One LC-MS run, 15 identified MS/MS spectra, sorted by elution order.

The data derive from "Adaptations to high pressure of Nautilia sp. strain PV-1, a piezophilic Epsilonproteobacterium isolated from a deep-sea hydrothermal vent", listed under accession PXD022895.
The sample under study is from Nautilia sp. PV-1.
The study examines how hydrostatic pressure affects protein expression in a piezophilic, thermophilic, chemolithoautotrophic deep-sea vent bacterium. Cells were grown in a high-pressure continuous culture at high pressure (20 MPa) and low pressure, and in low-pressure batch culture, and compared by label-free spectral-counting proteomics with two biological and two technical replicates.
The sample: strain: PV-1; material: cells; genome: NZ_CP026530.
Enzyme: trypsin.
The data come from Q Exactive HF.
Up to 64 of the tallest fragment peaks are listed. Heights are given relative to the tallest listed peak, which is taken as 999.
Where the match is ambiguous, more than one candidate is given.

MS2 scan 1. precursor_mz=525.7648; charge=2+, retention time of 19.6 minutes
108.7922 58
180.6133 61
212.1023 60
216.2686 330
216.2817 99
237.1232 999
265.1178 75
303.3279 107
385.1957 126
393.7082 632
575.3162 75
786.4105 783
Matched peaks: y5 at 575.3162 | y7 +PN at 786.4105 | y7(2+) at 393.7082 | b2 +TY at 265.1178 | y7-NH3(2+) at 385.1957 | a2 at 237.1232 | internal PN at 212.1023
Sequence: TYPNANKDK
Confidence: 90%
Other contenders: n/a
Modified residues: none; Elemental formula: C45H71N13O16; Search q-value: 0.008; Measured neutral mass: 1049.515 Da; Residues whose order the peaks leave open: T1-Y2, P3-N4, A5-K9

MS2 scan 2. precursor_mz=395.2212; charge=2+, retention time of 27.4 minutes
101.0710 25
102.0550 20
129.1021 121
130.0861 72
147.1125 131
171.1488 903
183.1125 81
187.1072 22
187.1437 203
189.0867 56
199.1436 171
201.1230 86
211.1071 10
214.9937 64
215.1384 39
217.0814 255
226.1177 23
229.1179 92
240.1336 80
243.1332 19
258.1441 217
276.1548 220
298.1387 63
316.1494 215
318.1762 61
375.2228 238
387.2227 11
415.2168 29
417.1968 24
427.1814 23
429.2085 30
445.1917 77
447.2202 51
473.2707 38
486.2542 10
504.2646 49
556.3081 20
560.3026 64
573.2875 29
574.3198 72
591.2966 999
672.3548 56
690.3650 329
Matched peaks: y1 +K at 147.1125 | y2 +E at 276.1548 | y3 +V at 375.2228 | y4 +E at 504.2646 | y5 +S at 591.2966 | y6 +V at 690.3650 | b2 +VV at 199.1436 | b4 +SE at 415.2168 | y1-H2O at 129.1021 | y1-NH3 at 130.0861 | y2-H2O at 258.1441 | y4-H2O at 486.2542 | y5-H2O at 573.2875 | y6-H2O at 672.3548 | a2 at 171.1488 | a4 at 387.2227 | internal VS at 187.1072 | internal SE-CO at 189.0867 | internal EV-CO at 201.1230 | internal EV-H2O at 211.1071 | internal SE at 217.0814 | internal EV at 229.1179 | internal VSE-H2O at 298.1387 | internal VSE at 316.1494 | internal SEVE at 445.1917 | E immonium at 102.0550
Sequence: VVSEVEK
Confidence: 99%
Other contenders: n/a
Modified residues: none; Elemental formula: C34H60N8O13; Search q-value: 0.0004; Measured neutral mass: 788.428 Da; Residues whose order the peaks leave open: none

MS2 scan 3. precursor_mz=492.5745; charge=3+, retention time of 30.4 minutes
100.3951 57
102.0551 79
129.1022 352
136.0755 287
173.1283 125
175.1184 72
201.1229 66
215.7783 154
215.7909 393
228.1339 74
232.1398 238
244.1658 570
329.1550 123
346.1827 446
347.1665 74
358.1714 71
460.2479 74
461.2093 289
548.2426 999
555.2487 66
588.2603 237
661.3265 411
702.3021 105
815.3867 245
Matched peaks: y1 +R at 175.1184 | y2 +G at 232.1398 | y3 +N at 346.1827 | y4 +D at 461.2093 | y5 +S at 548.2426 | y6 +I at 661.3265 | b2 +IN at 228.1339 | b8 at 815.3867 | y3-NH3 at 329.1550 | internal IS-CO at 173.1283 | internal IS at 201.1229 | internal NKD at 358.1714 | E immonium at 102.0551
Sequence: INKDGSAEISDNGR
Confidence: 99%
Other contenders: n/a
Modified residues: none; Elemental formula: C58H98N20O25; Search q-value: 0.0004; Measured neutral mass: 1474.702 Da; Residues whose order the peaks leave open: I1-N2, K3-E8

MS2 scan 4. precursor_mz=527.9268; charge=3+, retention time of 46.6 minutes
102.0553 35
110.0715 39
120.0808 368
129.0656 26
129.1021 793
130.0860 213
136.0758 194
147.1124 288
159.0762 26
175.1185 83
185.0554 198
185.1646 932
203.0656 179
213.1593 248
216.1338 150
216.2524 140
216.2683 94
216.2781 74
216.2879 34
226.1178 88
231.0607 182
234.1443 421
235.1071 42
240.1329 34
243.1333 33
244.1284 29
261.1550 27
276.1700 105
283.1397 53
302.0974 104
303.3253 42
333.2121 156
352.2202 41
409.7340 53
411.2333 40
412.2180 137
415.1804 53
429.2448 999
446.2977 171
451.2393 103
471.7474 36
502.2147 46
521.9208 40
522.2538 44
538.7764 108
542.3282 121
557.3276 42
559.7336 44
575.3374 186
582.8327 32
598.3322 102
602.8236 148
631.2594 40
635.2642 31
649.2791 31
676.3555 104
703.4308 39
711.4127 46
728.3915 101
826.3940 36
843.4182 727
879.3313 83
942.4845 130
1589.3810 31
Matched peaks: y1 +K at 147.1124 | y2 +S at 234.1443 | y3 +V at 333.2121 | y4 +I at 446.2977 | y5 +E at 575.3374 | y6 +K at 703.4308 | y6(2+) at 352.2202 | y7(2+) +D at 409.7340 | y9(2+) +EE at 538.7764 | y10(2+) +K at 602.8236 | y11(2+) +F at 676.3555 | y11(3+) at 451.2393 | b2 +DD at 231.0607 | b5 +FKE at 635.2642 | b7 +ED at 879.3313 | y1-H2O at 129.1021 | y1-NH3 at 130.0860 | y2-H2O at 216.1338 | y5-H2O at 557.3276 | b9-H2O(2+) at 559.7336 | a2 at 203.0656 | parent-H2O(3+) at 521.9208 | parent-NH3(3+) at 522.2538 | internal KEED at 502.2147 | E immonium at 102.0553 | F immonium at 120.0808
Sequence: DDFKEEDKEIVSK
Confidence: 99%
Other contenders: n/a
Modified residues: none; Elemental formula: C68H108N16O27; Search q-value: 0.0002; Measured neutral mass: 1580.759 Da; Residues whose order the peaks leave open: none

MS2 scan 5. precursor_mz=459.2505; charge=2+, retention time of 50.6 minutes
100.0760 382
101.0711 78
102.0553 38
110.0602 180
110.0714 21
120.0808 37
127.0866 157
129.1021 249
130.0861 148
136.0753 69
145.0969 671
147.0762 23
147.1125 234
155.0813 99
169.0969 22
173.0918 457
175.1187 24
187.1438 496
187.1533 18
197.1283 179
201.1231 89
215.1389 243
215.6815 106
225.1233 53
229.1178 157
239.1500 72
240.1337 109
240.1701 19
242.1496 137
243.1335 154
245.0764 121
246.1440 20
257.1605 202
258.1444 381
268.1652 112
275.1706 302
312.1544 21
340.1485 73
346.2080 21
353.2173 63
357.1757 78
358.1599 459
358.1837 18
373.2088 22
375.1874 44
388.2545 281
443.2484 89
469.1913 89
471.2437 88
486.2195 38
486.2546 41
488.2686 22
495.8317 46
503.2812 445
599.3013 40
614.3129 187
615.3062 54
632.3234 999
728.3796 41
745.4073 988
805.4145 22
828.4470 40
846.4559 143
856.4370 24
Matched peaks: y1 +K at 147.1125 | y2 +Q at 275.1706 | y3 +L at 388.2545 | y4 +D at 503.2812 | y5 +E at 632.3234 | y6 +L at 745.4073 | y6(2+) at 373.2088 | y7 +T at 846.4559 | b2 +AT at 173.0918 | y1-H2O at 129.1021 | y1-NH3 at 130.0861 | y2-H2O at 257.1605 | y2-NH3 at 258.1444 | y4-NH3 at 486.2546 | y5-H2O at 614.3129 | y6-NH3 at 728.3796 | y7-H2O at 828.4470 | b2-H2O at 155.0813 | b3-H2O at 268.1652 | a2 at 145.0969 | internal TL-CO at 187.1438 | internal TL-H2O at 197.1283 | internal DL-CO at 201.1231 | internal TL at 215.1389 | internal LE-H2O at 225.1233 | internal DL at 229.1178 | internal LQ at 242.1496 | internal LE at 243.1335 | internal ED at 245.0764 | internal LED-H2O at 340.1485 | internal DLQ at 357.1757 | internal LED at 358.1599 | internal LEDL at 471.2437 | internal EDLQ at 486.2195 | Q immonium at 101.0711 | E immonium at 102.0553
Sequence: ATLEDLQK
Confidence: 99%
Other contenders: n/a
Modified residues: none; Elemental formula: C39H68N10O15; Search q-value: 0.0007; Measured neutral mass: 916.486 Da; Residues whose order the peaks leave open: none

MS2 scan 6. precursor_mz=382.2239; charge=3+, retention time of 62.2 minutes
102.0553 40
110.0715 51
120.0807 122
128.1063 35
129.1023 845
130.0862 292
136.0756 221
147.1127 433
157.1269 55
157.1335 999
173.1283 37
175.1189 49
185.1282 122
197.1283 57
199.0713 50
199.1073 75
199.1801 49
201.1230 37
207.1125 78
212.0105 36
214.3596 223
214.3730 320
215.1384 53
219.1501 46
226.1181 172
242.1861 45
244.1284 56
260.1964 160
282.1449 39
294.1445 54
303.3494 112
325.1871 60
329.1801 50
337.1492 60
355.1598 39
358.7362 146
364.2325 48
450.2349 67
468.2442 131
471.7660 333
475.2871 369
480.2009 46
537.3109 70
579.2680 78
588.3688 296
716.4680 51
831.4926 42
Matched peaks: y1 +K at 147.1127 | y2 +L at 260.1964 | y4 +SQ at 475.2871 | y5 +L at 588.3688 | y6 +K at 716.4680 | y6(2+) at 358.7362 | y7 +D at 831.4926 | y9(2+) +IE at 537.3109 | b2 +AI at 185.1282 | y1-H2O at 129.1023 | y1-NH3 at 130.0862 | y2-H2O at 242.1861 | y8-H2O(2+) at 471.7660 | a2 at 157.1335 | internal LS-CO at 173.1283 | internal LS at 201.1230 | internal DK at 244.1284 | internal LSQ at 329.1801 | E immonium at 102.0553
Sequence: AIEDKLSQLK
Confidence: 99%
Other contenders: n/a
Modified residues: none; Elemental formula: C50H89N13O17; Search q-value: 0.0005; Measured neutral mass: 1143.650 Da; Residues whose order the peaks leave open: S7-Q8

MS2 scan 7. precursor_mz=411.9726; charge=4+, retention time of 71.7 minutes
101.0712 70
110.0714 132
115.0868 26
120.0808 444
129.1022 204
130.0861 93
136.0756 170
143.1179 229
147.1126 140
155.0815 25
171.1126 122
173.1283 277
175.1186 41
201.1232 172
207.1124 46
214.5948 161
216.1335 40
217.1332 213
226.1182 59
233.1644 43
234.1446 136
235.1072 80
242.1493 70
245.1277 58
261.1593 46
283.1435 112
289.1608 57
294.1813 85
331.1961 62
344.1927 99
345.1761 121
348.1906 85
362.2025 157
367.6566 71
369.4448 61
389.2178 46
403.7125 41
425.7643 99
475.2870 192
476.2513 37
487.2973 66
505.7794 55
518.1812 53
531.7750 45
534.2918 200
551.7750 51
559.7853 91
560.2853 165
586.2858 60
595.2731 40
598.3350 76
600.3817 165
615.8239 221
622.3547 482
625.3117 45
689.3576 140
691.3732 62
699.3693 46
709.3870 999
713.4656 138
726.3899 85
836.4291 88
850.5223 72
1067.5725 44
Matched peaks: y1 +K at 147.1126 | y2 +S at 234.1446 | y3 +P at 331.1961 | y4 +R at 487.2973 | y5 +I at 600.3817 | y6 +I at 713.4656 | y7 +H at 850.5223 | y7(2+) at 425.7643 | y8(2+) +C(cam) at 505.7794 | y9 +G at 1067.5725 | y9(2+) at 534.2918 | y10(2+) +Y at 615.8239 | y11(2+) +F at 689.3576 | y12(4+) +P at 369.4448 | b2 +VA at 171.1126 | y1-H2O at 129.1022 | y1-NH3 at 130.0861 | y2-H2O at 216.1335 | b5-H2O at 560.2853 | a2 at 143.1179 | internal YGC(cam)H at 518.1812 | H immonium at 110.0714 | F immonium at 120.0808 | Y immonium at 136.0756
Sequence: VAPFYGC(cam)HIIRPSK
Confidence: 99%
Other contenders: n/a
Modified residues: carbamidomethylation on C7; Elemental formula: C76H117N21O18S; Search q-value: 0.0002; Measured neutral mass: 1643.861 Da; Residues whose order the peaks leave open: V1-A2

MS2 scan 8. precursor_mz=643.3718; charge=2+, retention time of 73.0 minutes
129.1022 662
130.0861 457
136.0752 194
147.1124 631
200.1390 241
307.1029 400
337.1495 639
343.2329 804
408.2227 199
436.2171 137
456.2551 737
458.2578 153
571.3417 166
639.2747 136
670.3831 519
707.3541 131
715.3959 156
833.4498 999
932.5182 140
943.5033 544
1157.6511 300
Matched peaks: y1 +K at 147.1124 | y3 +PV at 343.2329 | y4 +D at 458.2578 | y5 +I at 571.3417 | y11 at 1157.6511 | b7 at 715.3959 | b9 +ID at 943.5033 | y1-H2O at 129.1022 | y1-NH3 at 130.0861
Sequence: KSESGIIIDPVK
Confidence: 90%
Other contenders: n/a
Modified residues: none; Elemental formula: C57H100N14O19; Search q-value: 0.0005; Measured neutral mass: 1284.729 Da; Residues whose order the peaks leave open: S2-I7, P10-V11

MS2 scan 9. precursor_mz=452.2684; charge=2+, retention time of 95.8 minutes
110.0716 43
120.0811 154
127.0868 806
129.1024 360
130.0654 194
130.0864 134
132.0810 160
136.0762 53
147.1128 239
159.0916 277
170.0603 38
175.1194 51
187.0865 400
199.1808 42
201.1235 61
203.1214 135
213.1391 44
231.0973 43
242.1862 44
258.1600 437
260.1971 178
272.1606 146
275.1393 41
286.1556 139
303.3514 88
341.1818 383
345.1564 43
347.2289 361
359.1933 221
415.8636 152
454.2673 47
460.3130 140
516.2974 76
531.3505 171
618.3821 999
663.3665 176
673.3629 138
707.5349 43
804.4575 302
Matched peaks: y1 +K at 147.1128 | y2 +I at 260.1971 | y3 +S at 347.2289 | y4 +I at 460.3130 | y5 +A at 531.3505 | y6 +S at 618.3821 | y7 +W at 804.4575 | b2 +VW at 286.1556 | y1-H2O at 129.1024 | y1-NH3 at 130.0864 | y2-H2O at 242.1862 | a2 at 258.1600 | internal IS at 201.1235 | internal SAI at 272.1606 | internal WSA at 345.1564 | internal SAIS at 359.1933 | W immonium at 159.0916
Sequence: VWSAISIK
Confidence: 99%
Other contenders: n/a
Modified residues: none; Elemental formula: C43H70N10O11; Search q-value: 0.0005; Measured neutral mass: 902.522 Da; Residues whose order the peaks leave open: none

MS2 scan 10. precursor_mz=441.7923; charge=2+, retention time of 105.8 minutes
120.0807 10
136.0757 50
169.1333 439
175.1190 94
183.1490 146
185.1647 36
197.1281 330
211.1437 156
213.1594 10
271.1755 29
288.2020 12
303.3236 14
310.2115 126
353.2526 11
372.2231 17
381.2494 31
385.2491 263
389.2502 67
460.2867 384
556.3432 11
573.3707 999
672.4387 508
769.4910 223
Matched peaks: y1 +R at 175.1190 | y2 +L at 288.2020 | y3 +T at 389.2502 | y4 +A at 460.2867 | y5 +I at 573.3707 | y6 +V at 672.4387 | y7 +P at 769.4910 | y7(2+) at 385.2491 | b2 +LP at 211.1437 | b3 +V at 310.2115 | y2-NH3 at 271.1755 | y3-NH3 at 372.2231 | y5-NH3 at 556.3432 | a2 at 183.1490 | internal PV-CO at 169.1333 | internal VI-CO at 185.1647 | internal PV at 197.1281 | internal VI at 213.1594 | internal PVIA at 381.2494
Sequence: LPVIATLR
Confidence: 99%
Other contenders: n/a
Modified residues: none; Elemental formula: C41H75N11O10; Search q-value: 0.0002; Measured neutral mass: 881.570 Da; Residues whose order the peaks leave open: none

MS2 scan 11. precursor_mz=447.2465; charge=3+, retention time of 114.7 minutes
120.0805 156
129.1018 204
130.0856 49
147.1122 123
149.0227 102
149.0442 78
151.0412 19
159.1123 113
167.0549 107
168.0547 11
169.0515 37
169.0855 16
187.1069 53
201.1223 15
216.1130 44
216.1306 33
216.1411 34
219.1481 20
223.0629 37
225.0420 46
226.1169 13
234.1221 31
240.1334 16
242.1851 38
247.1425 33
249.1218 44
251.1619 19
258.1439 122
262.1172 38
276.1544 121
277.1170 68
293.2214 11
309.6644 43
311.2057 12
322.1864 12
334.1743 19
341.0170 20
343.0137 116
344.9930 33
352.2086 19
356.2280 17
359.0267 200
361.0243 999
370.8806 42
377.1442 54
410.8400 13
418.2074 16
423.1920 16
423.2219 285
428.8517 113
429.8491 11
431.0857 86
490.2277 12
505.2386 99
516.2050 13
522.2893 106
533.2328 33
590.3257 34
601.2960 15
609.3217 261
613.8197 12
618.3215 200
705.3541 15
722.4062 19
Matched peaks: y1 +K at 147.1122 | y2 +E at 276.1544 | y3 +F at 423.2219 | y4 +V at 522.2893 | y5 +S at 609.3217 | y6 +I at 722.4062 | y10(2+) at 613.8197 | b2 +IK at 242.1851 | b3 +N at 356.2280 | b5 +FD at 618.3215 | b5(2+) at 309.6644 | y1-H2O at 129.1018 | y1-NH3 at 130.0856 | y2-H2O at 258.1439 | b5-NH3 at 601.2960 | a5 at 590.3257 | internal SVF at 334.1743 | internal NFD at 377.1442 | internal NFDI at 490.2277 | internal KNFD at 505.2386 | F immonium at 120.0805
Sequence: IKNFDISVFEK
Confidence: 99%
Other contenders: n/a
Modified residues: none; Elemental formula: C63H98N14O18; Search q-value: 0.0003; Measured neutral mass: 1338.718 Da; Residues whose order the peaks leave open: F4-D5

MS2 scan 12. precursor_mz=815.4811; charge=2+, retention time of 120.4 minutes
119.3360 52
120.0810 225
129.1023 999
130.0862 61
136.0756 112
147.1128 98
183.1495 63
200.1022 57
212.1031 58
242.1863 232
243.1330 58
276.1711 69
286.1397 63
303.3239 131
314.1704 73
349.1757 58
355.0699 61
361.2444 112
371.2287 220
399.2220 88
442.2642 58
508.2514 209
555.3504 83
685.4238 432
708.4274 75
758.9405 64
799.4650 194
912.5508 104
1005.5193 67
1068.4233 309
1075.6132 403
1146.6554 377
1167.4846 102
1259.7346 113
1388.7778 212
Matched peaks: y1 +K at 147.1128 | y3 +TI at 361.2444 | y6 +PNI at 685.4238 | y7 +N at 799.4650 | y8 +L at 912.5508 | y9 +Y at 1075.6132 | y10 +A at 1146.6554 | y11 +L at 1259.7346 | y12 +E at 1388.7778 | y13(2+) +K at 758.9405 | b2 +LK at 242.1863 | b3 +E at 371.2287 | b5 +LA at 555.3504 | y1-H2O at 129.1023 | y1-NH3 at 130.0862 | internal NP at 212.1031 | internal EL at 243.1330 | internal ELA at 314.1704 | internal KELA at 442.2642 | Y immonium at 136.0756
Sequence: LKELAYLNPNITIK
Confidence: 99%
Other contenders: n/a
Modified residues: none; Elemental formula: C76H128N18O21; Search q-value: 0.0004; Measured neutral mass: 1628.948 Da; Residues whose order the peaks leave open: P9-I11, T12-I13

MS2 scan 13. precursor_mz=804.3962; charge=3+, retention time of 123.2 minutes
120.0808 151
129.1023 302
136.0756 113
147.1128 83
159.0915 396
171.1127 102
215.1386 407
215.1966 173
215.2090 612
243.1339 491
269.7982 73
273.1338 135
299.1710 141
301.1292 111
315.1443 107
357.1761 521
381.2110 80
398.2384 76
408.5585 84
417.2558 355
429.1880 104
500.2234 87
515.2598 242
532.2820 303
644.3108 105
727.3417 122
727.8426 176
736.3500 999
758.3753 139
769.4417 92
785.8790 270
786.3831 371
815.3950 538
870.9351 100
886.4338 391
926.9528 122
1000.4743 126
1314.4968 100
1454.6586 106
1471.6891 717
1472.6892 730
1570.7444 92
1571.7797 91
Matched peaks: y1 +K at 147.1128 | y4 +GRG at 417.2558 | y5 +D at 532.2820 | y7 +PE at 758.3753 | y8 +G at 815.3950 | y9 +A at 886.4338 | y10 +N at 1000.4743 | y12(2+) +TW at 644.3108 | y14 +PS at 1471.6891 | y14(2+) at 736.3500 | y15 +V at 1570.7444 | y15(2+) at 785.8790 | y17(2+) +AV at 870.9351 | b2 +IE at 243.1339 | b3 +N at 357.1761 | y1-H2O at 129.1023 | y5-NH3 at 515.2598 | y14-NH3 at 1454.6586 | y14-H2O(2+) at 727.3417 | y14-NH3(2+) at 727.8426 | a2 at 215.1386 | internal AV at 171.1127 | internal NW-CO at 273.1338 | internal QAV at 299.1710 | internal NW at 301.1292 | internal WQ at 315.1443 | internal QAVV at 398.2384 | internal NWQ at 429.1880 | internal NWQA at 500.2234 | W immonium at 159.0915 | y15(2+) isotope at 786.3831 | y14 isotope at 1472.6892
Sequence: IENWQAVVPSTWNAGPEDGRGK
Confidence: 99%
Other contenders: n/a
Modified residues: none; Elemental formula: C106H159N31O34; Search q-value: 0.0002; Measured neutral mass: 2410.167 Da; Residues whose order the peaks leave open: I1-E2, W4-Q5, A6-V7, P9-S10, T11-W12, P16-E17, G19-G21

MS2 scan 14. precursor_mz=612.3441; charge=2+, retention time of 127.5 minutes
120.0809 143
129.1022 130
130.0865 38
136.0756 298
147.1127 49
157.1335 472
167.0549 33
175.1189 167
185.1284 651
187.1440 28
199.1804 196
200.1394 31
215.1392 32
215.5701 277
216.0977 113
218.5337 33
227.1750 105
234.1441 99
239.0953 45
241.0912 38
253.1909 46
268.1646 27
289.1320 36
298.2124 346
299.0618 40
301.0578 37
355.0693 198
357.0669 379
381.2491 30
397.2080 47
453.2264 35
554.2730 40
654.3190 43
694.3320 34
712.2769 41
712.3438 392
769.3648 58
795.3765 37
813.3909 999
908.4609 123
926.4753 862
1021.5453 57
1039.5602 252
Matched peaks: y1 +R at 175.1189 | y3 +FM at 453.2264 | y4 +T at 554.2730 | y6 +TG at 712.3438 | y7 +T at 813.3909 | y8 +L at 926.4753 | y9 +I at 1039.5602 | b2 +AL at 185.1284 | b3 +I at 298.2124 | y2-NH3 at 289.1320 | y6-H2O at 694.3320 | y7-H2O at 795.3765 | y8-H2O at 908.4609 | y9-H2O at 1021.5453 | a2 at 157.1335 | internal LT-CO at 187.1440 | internal LI-CO at 199.1804 | internal LT at 215.1392 | internal LI at 227.1750 | F immonium at 120.0809
Sequence: ALILTTGTFMR
Confidence: 99%
Other contenders: n/a
Modified residues: none; Elemental formula: C55H94N14O15S; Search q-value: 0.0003; Measured neutral mass: 1222.674 Da; Residues whose order the peaks leave open: A1-L2, T6-G7, F9-M10

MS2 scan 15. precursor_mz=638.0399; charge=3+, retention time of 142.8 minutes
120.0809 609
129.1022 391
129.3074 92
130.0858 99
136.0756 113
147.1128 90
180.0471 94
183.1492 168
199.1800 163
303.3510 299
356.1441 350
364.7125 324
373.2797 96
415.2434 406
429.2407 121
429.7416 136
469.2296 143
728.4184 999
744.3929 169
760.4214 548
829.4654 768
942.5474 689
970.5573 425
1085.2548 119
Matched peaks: y1 +K at 147.1128 | y3 +LL at 373.2797 | y6 +PEE at 728.4184 | y6(2+) at 364.7125 | y7 +T at 829.4654 | y8 +I at 942.5474 | b6 at 760.4214 | b7(2+) +P at 429.2407 | b8 +I at 970.5573 | y1-H2O at 129.1022 | y1-NH3 at 130.0858 | a2 at 199.1800 | internal PEE at 356.1441 | internal PEEL at 469.2296 | F immonium at 120.0809
Sequence: LLKEEFPIITPEELLK
Confidence: 90%
Other contenders: n/a
Modified residues: none; Elemental formula: C91H150N18O26; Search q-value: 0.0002; Measured neutral mass: 1911.098 Da; Residues whose order the peaks leave open: L1-F6, P11-E13